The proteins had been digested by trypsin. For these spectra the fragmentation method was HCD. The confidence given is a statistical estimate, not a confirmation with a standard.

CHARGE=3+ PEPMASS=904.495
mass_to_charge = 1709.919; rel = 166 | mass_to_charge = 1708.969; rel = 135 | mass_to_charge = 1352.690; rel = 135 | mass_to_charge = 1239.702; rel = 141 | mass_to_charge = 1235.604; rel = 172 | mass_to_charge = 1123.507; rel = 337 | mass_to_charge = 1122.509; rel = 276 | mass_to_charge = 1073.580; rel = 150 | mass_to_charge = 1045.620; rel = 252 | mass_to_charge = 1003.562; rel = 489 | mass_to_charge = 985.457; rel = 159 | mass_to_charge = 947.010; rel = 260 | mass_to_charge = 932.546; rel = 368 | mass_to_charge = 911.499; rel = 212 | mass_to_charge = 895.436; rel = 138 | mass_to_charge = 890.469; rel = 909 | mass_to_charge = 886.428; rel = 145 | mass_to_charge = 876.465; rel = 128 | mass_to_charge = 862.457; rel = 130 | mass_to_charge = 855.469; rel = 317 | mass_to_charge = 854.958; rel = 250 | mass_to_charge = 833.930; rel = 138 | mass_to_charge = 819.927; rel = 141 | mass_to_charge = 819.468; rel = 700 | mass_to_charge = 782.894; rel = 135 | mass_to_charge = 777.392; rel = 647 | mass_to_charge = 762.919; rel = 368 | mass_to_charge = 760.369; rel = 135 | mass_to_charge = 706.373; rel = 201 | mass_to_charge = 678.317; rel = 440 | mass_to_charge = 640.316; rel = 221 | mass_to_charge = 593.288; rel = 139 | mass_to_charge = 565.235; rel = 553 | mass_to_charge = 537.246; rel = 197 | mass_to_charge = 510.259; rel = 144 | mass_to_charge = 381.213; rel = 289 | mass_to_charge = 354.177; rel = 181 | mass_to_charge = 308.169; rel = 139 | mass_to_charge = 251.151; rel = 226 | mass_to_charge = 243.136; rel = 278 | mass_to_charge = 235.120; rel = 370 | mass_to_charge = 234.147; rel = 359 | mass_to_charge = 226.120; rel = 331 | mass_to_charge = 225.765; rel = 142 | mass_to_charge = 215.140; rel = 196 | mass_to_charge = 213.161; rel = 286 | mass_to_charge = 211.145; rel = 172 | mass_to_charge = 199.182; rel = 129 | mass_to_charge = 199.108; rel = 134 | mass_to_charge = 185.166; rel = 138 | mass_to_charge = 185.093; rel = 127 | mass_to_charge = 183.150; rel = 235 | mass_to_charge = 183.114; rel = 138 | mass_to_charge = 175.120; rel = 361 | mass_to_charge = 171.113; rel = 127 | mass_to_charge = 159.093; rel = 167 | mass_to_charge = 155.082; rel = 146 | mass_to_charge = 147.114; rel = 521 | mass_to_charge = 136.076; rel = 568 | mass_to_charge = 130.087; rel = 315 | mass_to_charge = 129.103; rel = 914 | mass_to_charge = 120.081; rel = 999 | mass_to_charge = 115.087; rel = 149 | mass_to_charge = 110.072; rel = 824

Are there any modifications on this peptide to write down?
No, none to report.

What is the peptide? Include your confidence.
SENPHIVILPSPGMGHLIPLVEFSK
P(correct): 0.99

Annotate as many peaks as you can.
120.081 -> imm(F), 129.103 -> y1-H2O, 890.469 -> b8, 110.072 -> imm(H), 819.468 -> y7, 777.392 -> b7, 565.235 -> b5, 147.114 -> y1, 1003.562 -> b9, 678.317 -> b6, 235.120 -> internal-PH, 762.919 -> y14 2+, 932.546 -> y8, 234.147 -> y2, 130.087 -> y1-NH3, 381.213 -> y3, 213.161 -> internal-IV, 947.010 -> b18 2+, 1045.620 -> y9, 854.958 -> y16 2+, 183.150 -> internal-LP-CO, 251.151 -> internal-HI, 911.499 -> y17 2+, 537.246 -> a5, 211.145 -> internal-LP, 155.082 -> internal-PG, 510.259 -> y4, 1239.702 -> y11, 593.288 -> internal-PGMGHL, 185.166 -> internal-IV-CO, 833.930 -> b16 2+, 760.369 -> b7-NH3, 185.093 -> internal-PS

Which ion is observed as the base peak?
The annotation at m/z 120.081 is imm(F), which stands for the immonium ion of phenylalanine.